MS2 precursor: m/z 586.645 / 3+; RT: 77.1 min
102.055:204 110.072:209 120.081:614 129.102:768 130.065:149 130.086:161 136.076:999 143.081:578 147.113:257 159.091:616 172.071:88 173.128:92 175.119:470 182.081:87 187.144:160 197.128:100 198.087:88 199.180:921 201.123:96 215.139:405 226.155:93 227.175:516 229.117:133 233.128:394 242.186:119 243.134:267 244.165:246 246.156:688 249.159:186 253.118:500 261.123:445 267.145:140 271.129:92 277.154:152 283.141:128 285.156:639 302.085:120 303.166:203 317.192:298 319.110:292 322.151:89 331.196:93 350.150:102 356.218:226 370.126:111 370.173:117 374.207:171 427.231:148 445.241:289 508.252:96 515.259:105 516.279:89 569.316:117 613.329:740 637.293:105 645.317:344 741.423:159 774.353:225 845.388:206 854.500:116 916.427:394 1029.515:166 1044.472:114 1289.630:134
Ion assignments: 136.076 (Y immonium), 199.180 (a2), 246.156 (y2), 120.081 (F immonium), 227.175 (b2), 175.119 (y1), 916.427 (y8), 645.317 (y11(2+)), 445.241 (internal PYIA), 356.218 (b3), 774.353 (y6), 110.072 (H immonium), 845.388 (y7), 102.055 (E immonium), 374.207 (internal IPY), 1029.515 (y9), 1289.630 (y11), 637.293 (y5), 515.259 (y9(2+)), 508.252 (y4), 516.279 (internal PYIAA)
Suggested sequence: LLEIPYIAAHEFDAR
Confidence: 0.99
Modifications: none; Molecular formula: C82H124N20O23; Theoretical neutral mass: 1756.9148 Da; Share of listed intensity explained: 42%; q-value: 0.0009; Precursor neutral mass: 1756.913 Da; Termini: one end was not made by the enzyme; Residues the ladder does not order: P5-Y6, F12-D13

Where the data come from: Sampled organism(s): Drosophila melanogaster. Proteolysis: trypsin. Mass spectrometer: Q Exactive. Fragmentation method: HCD.